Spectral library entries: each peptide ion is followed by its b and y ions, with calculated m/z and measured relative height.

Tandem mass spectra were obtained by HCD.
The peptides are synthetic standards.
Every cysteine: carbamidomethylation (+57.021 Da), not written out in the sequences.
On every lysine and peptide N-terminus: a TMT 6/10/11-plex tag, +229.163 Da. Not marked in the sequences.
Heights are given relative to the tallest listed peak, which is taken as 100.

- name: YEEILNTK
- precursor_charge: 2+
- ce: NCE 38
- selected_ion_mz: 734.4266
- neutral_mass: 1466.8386
(376.276 42) [y1]
(393.234 55) [b1]
(477.323 38) [y2]
(522.276 52) [b2]
(591.366 66) [y3]
(651.319 100) [b3]
(704.450 84) [y4]
(764.403 93) [b4]
(817.534 31) [y5]
(877.487 45) [b5]
(946.577 29) [y6]
(991.530 34) [b6]
(1075.620 30) [y7]

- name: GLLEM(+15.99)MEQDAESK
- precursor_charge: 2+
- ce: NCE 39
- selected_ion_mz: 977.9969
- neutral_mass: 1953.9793
(287.192 63) [b1]
(376.276 46) [y1]
(400.276 100) [b2]
(463.308 89) [y2]
(513.360 77) [b3]
(592.350 26) [y3]
(642.402 86) [b4]
(663.387 89) [y4]
(778.414 23) [y5]
(789.438 6) [b5]
(906.473 17) [y6]
(1035.516 20) [y7]
(1166.556 11) [y8]
(1292.606 6) [b9]

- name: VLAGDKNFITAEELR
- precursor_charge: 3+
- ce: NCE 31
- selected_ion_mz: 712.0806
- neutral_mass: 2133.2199
(175.119 23) [y1]
(288.203 61) [y2]
(329.239 17) [b1]
(417.246 11) [y3]
(442.323 11) [b2]
(513.360 7) [b3]
(521.837 2) [b6²⁺]
(578.858 9) [b7²⁺]
(652.392 23) [b8²⁺]
(685.408 33) [b5]
(708.934 34) [b9²⁺]
(718.373 8) [y6]
(725.417 81) [y10²⁺]
(759.458 14) [b10²⁺]
(794.977 12) [b11²⁺]
(811.441 11) [y12²⁺]
(831.457 7) [y7]
(846.960 13) [y13²⁺]
(859.498 35) [b12²⁺]
(903.502 43) [y14²⁺]
(924.019 100) [b13²⁺]
(978.525 4) [y8]
(980.561 23) [b14²⁺]
(1092.568 4) [y9]

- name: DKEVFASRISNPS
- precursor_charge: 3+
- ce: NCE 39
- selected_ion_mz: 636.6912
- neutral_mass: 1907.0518
(106.050 2) [y1]
(203.103 100) [y2]
(317.146 5) [y3]
(345.197 55) [b1]
(351.731 10) [b2²⁺]
(416.252 66) [b3²⁺]
(465.787 36) [b4²⁺]
(539.321 44) [b5²⁺]
(574.839 31) [b6²⁺]
(618.355 21) [b7²⁺]
(673.363 9) [y6]
(696.406 6) [b8²⁺]
(760.395 8) [y7]
(782.438 17) [y12²⁺]
(796.464 3) [b10²⁺]
(831.432 12) [y8]
(853.486 11) [b11²⁺]
(930.566 3) [b4]
(978.500 17) [y9]
(1077.569 10) [y10]
(1206.611 6) [y11]

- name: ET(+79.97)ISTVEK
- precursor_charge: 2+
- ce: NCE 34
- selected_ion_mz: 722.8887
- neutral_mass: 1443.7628
(359.213 80) [b1]
(376.276 85) [y1]
(505.318 47) [y2]
(540.227 40) [b2]
(604.387 28) [y3]
(653.311 13) [b3]
(705.434 35) [y4]
(740.343 4) [b4]
(792.466 100) [y5]
(905.551 93) [y6]
(1069.502 6) [b7]

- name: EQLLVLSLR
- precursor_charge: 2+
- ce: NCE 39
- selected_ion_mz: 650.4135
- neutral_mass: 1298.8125
(175.119 100) [y1]
(288.203 10) [y2]
(359.213 47) [b1]
(375.235 10) [y3]
(487.271 40) [b2]
(488.319 9) [y4]
(587.388 12) [y5]
(600.355 55) [b3]
(700.472 14) [y6]
(713.440 69) [b4]
(812.508 48) [b5]
(925.592 16) [b6]
(941.614 17) [y8]
(1012.624 7) [b7]
(1125.708 3) [b8]

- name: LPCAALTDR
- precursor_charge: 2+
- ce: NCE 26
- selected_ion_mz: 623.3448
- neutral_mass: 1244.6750
(175.119 44) [y1]
(343.254 87) [b1]
(391.194 1) [y3]
(452.221 9) [y8²⁺]
(504.278 1) [y4]
(600.338 3) [b3]
(646.352 3) [y6]
(671.375 4) [b4]
(742.412 10) [b5]
(806.383 3) [y7]
(855.496 9) [b6]
(903.435 100) [y8]
(956.544 4) [b7]
(1071.571 30) [b8]